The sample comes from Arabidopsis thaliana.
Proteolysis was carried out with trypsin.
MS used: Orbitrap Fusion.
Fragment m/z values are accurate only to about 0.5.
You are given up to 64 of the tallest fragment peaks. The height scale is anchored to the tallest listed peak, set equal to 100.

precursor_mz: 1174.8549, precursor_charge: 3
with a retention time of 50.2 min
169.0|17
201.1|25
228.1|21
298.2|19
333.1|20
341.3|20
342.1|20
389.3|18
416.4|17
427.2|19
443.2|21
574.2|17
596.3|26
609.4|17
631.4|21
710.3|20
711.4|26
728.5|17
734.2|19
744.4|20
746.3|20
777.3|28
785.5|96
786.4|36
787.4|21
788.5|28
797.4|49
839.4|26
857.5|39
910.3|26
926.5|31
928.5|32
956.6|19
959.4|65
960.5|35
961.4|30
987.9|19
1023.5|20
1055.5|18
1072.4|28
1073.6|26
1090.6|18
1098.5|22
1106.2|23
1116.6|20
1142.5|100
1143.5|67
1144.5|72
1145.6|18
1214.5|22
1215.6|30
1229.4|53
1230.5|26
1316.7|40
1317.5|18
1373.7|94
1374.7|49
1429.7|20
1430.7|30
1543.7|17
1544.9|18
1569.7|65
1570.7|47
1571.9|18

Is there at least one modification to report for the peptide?
No reportable modification.

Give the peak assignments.
710.3 is y5 | 797.4 is y6 +S | 926.5 is y7 +E | 1055.5 is y8 +E | 1142.5 is y9 +S | 1229.4 is y10 +S | 1316.7 is y11 +S | 1373.7 is y12 +G | 1569.7 is y14 +PV | 785.5 is y14²⁺ | 1072.4 is y19²⁺ | 427.2 is b4 | 857.5 is b8 | 928.5 is b9 +A | 1116.6 is b11 +ST | 839.4 is b8-H2O | 1098.5 is b11-H2O | 298.2 is b3 or y4²⁺ | 1143.5 is y9 M+1 | 1230.5 is y10 M+1 | 1317.5 is y11 M+1 | 1374.7 is y12 M+1 | 1570.7 is y14 M+1

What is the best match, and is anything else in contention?
LLAEEETAASTYTEEVDTPVGSSSEESDDFWK, 99%

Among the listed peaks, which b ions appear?
b4, b8, b9 and b11.